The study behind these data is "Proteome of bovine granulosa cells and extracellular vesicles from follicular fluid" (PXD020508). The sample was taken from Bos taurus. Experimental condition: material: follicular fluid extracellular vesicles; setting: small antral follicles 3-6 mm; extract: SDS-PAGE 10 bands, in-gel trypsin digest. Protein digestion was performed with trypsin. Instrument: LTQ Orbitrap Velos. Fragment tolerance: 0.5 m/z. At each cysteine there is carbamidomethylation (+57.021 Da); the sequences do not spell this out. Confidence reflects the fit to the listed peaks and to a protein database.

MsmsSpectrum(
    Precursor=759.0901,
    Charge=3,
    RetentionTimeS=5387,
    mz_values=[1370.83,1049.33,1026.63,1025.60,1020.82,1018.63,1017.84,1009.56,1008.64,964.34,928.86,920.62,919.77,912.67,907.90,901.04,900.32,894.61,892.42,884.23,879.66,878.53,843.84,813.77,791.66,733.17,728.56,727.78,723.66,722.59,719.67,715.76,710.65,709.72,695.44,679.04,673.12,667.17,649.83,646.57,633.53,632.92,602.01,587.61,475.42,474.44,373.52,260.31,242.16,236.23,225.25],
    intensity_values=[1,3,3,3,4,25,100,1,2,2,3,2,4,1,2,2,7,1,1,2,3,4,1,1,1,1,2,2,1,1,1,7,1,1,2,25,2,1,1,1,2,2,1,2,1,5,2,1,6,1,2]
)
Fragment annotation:
| m/z | ion |
|---|---|
| 242.16 | b2 |
| 587.61 | y10 2+ |
| 679.04 | y17 3+ |
| 884.23 | y14 2+ |
| 919.77 | y15 2+ |
| 1017.84 | y17 2+ |
| 1020.82 | b17 2+ |
| 1049.33 | b18 2+ |
Top candidate: IQPVAWHNRITLRVELLGC
Certainty: 0.99
PTMs: only the fixed ones | Elemental formula: C102H167N31O26S | Theoretical neutral mass: 2274.2419 Da | Intensity explained: 58% | Bonds covered: 6 of 18 | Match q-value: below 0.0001 | Protein match: Lactadherin (MFGE8, Q95114) | Position in protein: 409-427